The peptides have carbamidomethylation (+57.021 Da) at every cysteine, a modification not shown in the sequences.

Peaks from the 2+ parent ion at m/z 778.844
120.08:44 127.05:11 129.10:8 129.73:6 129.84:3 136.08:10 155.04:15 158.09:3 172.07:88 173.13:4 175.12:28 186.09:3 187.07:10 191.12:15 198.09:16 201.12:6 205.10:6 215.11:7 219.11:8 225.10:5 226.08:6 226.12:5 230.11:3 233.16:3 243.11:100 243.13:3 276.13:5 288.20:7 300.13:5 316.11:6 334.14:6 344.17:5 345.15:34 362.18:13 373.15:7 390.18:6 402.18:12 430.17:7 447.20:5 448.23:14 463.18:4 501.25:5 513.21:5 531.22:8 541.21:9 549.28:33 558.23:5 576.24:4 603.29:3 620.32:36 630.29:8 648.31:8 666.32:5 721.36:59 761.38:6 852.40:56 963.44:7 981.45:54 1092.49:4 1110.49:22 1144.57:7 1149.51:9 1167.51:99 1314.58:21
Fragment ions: immonium F 120.08 | b2-NH3+ 155.04 | y1-NH3+ 158.09 | b2+ 172.07 | y1+ 175.12 | internal NA 186.09 | internal GE 187.07 | internal AF-CO 191.12 | internal FG 205.10 | a3+ 215.11 | internal AF 219.11 | b3-H2O+ 225.10 | b3-NH3+ 226.08 | b3+ 243.11 | internal AFG 276.13 | y2+ 288.20 | internal GEE 316.11 | internal FGE 334.14 | a4+ 362.18 | b4-NH3+ 373.15 | b4+ 390.18 | b5-NH3+ 430.17 | b5+ 447.20 | y3+ 448.23 | internal FGEE 463.18 | y4+ 549.28 | b6-H2O+ 558.23 | b6+ 576.24 | y5-NH3+ 603.29 | y5+ 620.32 | y6+ 721.36 | y7+ 852.40 | y8-H2O+ 963.44 | y8+ 981.45 | y9+ 1110.49 | y10-H2O+ 1149.51 | y10+ 1167.51 | y11+ 1314.58
First choice: GNAFGEEMTATCLR (prob. 0.99)
Chemical formula: C63H101N19O23S2
Bonds covered: 12 of 13
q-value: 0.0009
Observed mass: 1555.673 Da
Cleavage: one end was not made by the enzyme

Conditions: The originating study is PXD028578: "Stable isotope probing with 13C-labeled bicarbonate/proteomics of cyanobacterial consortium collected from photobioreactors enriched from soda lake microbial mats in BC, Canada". Sample details: organism: cyanobacterial consortium (Candidatus Phormidium alkaliphilum with heterotrophic bacteria); material: cell pellet; treatment: 13C-bicarbonate (2% 13C); setting: stirred photobioreactor, 16:8 h light:dark. Digestion was done with trypsin. Tandem mass spectra were obtained on Q Exactive by means of HCD fragmentation.